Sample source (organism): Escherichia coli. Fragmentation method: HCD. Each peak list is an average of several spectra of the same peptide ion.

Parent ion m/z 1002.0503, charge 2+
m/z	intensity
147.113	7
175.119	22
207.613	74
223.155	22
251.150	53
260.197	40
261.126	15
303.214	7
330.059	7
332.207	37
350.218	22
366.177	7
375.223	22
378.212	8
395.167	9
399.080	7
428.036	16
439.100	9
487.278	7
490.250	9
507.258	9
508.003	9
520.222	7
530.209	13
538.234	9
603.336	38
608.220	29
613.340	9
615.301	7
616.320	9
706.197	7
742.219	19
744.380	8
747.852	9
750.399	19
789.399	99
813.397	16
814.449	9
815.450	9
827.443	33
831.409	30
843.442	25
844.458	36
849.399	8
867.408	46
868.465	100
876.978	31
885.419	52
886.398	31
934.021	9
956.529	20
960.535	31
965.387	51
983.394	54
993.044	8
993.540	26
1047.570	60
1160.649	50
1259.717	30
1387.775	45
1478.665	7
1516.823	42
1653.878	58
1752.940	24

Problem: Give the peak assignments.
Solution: y1 +R = 175.119, y5 = 613.340, y6 +H = 750.399, y8 +PL = 960.535, y9 +S = 1047.570, y10 +I = 1160.649, y11 +V = 1259.717, y12 +Q = 1387.775, y13 +E = 1516.823, y14 +H = 1653.878, y14++ = 827.443, y15 +V = 1752.940, y15++ = 876.978, b2 +HL = 251.150, b3 +V = 350.218, b4 +H = 487.278, b5 +E = 616.320, b6 +Q = 744.380, b7 +V = 843.442, b8 +I = 956.529, y15-NH3++ = 868.465, b3-H2O = 332.207, a2 = 223.155, a7 = 815.450, precursor-H2O++ = 993.044, precursor-NH3++ = 993.540, int. VHE = 366.177, int. HEQ = 395.167

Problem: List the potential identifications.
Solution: HLVHEQVISPLHSHLTR
Confidence: 99%

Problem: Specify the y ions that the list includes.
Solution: y1, y5, y6, y8, y9, y10, y11, y12, y13, y14 and y15.

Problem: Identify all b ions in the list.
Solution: b2, b3, b4, b5, b6, b7 and b8.